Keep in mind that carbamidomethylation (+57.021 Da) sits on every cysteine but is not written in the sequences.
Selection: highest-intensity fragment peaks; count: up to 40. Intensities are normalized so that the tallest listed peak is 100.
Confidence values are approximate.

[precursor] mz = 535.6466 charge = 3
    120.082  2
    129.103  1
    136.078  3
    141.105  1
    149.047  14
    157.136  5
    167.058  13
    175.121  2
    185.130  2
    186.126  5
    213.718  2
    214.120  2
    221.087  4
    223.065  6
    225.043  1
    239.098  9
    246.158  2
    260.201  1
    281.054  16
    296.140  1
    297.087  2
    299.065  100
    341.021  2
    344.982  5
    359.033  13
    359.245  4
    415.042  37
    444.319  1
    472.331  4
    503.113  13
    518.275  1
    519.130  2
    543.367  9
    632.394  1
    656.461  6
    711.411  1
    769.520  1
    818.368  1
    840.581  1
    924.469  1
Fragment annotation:
ion	m/z
y1	175.121
y2	246.158
y3	359.245
y4	472.331
y5	543.367
y6	656.461
y8	840.581
b2	214.120
b8-H2O	818.368
a2	186.126
imm. Y	136.078
Sequence: NVEATSYALLALLAR
Confidence in the match: 0.90
Precursor mass error: +15.3 ppm; Intensity explained: 13%; Bond coverage: 8 of 14; From protein: Complement C3 (C3, Q2UVX4); Protein positions: 1228-1242; Protein's organism: Bos taurus; Neutral mass: 1603.918 Da; Specificity: one end was not made by the enzyme; Order taken from the database: N1-V2, E3-Y7, A8-L9

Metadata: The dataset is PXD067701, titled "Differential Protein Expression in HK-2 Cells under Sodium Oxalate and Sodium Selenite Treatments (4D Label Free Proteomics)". Material from Homo sapiens was analysed. The sample: strain: HK-2; material: cells; treatment: sodium oxalate. The digesting enzyme was trypsin. MS2 spectra: HCD, acquired on Q Exactive.